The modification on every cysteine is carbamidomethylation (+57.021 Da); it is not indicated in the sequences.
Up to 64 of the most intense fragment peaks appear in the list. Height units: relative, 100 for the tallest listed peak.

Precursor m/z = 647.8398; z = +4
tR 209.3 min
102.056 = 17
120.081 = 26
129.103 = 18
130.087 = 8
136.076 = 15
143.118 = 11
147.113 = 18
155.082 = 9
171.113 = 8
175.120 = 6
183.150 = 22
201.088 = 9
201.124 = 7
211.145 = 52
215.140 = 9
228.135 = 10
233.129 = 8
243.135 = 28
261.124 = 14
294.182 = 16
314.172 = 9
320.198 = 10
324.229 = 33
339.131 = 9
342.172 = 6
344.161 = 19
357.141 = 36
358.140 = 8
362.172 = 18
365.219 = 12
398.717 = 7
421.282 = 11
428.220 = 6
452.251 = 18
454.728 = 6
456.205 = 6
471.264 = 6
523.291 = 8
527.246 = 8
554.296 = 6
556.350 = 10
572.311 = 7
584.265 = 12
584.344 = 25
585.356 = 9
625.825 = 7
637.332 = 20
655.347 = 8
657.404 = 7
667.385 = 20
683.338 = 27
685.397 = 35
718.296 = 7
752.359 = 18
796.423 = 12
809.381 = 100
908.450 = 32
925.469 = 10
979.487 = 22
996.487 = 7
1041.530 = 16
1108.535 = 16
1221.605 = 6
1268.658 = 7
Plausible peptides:
  PLLPYTPGSDVAGVIEAVGDNASAFK (confidence 0.99)
Modified residues: none
Elemental formula: C117H182N28O38
Intensity explained: 81%
From protein: Quinone oxidoreductase (CRYZ, Q08257)
Order not shown by the fragments: P1-L2, P7-D10, V11-G13
Ions assigned: 102.06 (immonium E), 120.08 (immonium F), 129.10 (y1-H2O), 130.09 (y1-NH3), 136.08 (immonium Y), 143.12 (int(VA-CO)), 147.11 (y1), 155.08 (int(PG)), 171.11 (int(VA)), 183.15 (a2), 201.09 (int(EA)), 211.15 (b2), 215.14 (int(IE-CO)), 228.14 (int(VAG)), 233.13 (int(PY-CO)), 243.14 (int(IE)), 261.12 (int(PY)), 294.18 (y2), 314.17 (int(IEA)), 324.23 (b3), 344.16 (int(PYT-H2O)), 357.14 (int(PGSD)), 362.17 (int(PYT)), 365.22 (y3), 421.28 (b4), 452.25 (y4), 454.73 (y9(2+)), 523.29 (y5), 527.25 (int(PGSDVA)), 556.35 (a5), 584.34 (b5), 637.33 (y6), 667.39 (b6-H2O), 685.40 (b6), 752.36 (y7), 809.38 (y8), 908.45 (y9), 979.49 (y10), 1041.53 (b10), 1108.54 (y11), 1221.61 (y12), 1268.66 (b13)

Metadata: Material from Homo sapiens was analysed. Proteins analysed by LC-MS/MS on a Q Exactive. Recorded for this sample: method: Q Exactive, LC-MS/MS. Digestion enzyme: trypsin. Fragmentation was done with HCD.